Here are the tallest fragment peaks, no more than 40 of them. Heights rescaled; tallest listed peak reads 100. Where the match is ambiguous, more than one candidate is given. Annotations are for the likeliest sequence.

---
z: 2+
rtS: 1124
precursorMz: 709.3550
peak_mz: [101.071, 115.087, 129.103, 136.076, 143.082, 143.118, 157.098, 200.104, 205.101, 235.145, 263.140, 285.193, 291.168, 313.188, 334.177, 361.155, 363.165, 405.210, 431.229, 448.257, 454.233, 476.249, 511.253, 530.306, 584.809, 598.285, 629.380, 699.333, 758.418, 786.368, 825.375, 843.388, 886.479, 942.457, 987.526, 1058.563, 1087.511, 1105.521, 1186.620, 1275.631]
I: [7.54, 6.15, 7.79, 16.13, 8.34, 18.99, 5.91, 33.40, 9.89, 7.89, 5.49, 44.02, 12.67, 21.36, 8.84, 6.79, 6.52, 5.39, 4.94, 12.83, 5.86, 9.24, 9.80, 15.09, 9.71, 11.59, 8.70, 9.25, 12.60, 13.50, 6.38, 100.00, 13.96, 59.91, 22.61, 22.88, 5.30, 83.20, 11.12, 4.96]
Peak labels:
y3 291.168
y4 454.233
y5 511.253
y6 598.285
y7 699.333
y8 786.368
y9 843.388
y10 942.457
y11 1105.521
y13 1275.631
b2 143.082
b3 200.104
b4 313.188
b5 476.249
y1-H2O 129.103
y9-H2O 825.375
y11-H2O 1087.511
a2 115.087
a4 285.193
a5 448.257
int. VG 157.098
int. YV-CO 235.145
int. YV 263.140
int. GIY 334.177
imm. Y 136.076
Proposed peptide: AAGIYVGSTSGYSGK
Est. probability: 0.99
Monoisotopic mass: 1416.6885 Da; Error: +4.9 ppm; Explained intensity: 74%; Cleavages seen: 11 of 14; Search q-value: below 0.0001; Protein's organism: Nitratidesulfovibrio vulgaris

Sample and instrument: The study's record names Nitratidesulfovibrio vulgaris str. Hildenborough and Methanococcus maripaludis S2. Enzyme: trypsin. The instrument in this experiment was Orbitrap Exploris 480; ions were fragmented by HCD.